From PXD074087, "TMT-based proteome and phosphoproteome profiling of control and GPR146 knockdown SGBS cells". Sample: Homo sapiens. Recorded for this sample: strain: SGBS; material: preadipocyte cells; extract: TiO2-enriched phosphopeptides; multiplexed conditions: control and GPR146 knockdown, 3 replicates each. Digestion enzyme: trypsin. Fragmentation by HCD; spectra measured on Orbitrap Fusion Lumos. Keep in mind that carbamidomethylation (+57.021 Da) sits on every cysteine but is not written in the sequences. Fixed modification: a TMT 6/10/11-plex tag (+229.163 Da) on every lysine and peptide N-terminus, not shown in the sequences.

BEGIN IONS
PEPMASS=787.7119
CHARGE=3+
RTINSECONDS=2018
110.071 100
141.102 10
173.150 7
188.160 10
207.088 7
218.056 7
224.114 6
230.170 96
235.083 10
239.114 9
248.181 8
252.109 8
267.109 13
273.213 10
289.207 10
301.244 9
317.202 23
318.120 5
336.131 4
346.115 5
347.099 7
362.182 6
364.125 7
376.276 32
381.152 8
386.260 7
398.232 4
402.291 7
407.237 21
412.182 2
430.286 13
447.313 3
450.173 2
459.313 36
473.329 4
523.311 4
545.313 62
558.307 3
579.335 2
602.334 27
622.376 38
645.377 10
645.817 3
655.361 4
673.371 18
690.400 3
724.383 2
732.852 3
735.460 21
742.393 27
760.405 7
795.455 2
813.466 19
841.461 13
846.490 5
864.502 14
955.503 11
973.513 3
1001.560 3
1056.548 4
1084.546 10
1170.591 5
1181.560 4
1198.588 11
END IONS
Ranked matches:
* SLDGAS(ph)VNENHEIYM(ox)K (confidence 0.75)
* SLDGASVNENHEIY(ph)M(ox)K (confidence 0.25)
Observed mass: 2360.114 Da
Ion assignments for the leading candidate: imm(H) at 110.071; NH-CO internal at 224.114; intact tag at 230.170; HE-CO internal at 239.114; NH internal at 252.109; HE internal at 267.109; a1 at 289.207; b1 at 317.202; y1 at 376.276; ENH internal at 381.152; a2 at 402.291; b2 at 430.286; y2-CH4SO at 459.313; y2 at 523.311; b3 at 545.313; b4 at 602.334; y3-CH4SO at 622.376; a5 at 645.377; y8-H2O^2 at 645.817; b5-H2O at 655.361; b5 at 673.371; b12-H3PO4^2 at 732.852; y4-CH4SO at 735.460; b6-H3PO4 at 742.393; b7-H3PO4 at 841.461; y5-CH4SO at 864.502; b8-H3PO4 at 955.503; y6-CH4SO at 1001.560; b9-H3PO4 at 1084.546; b10-H3PO4 at 1198.588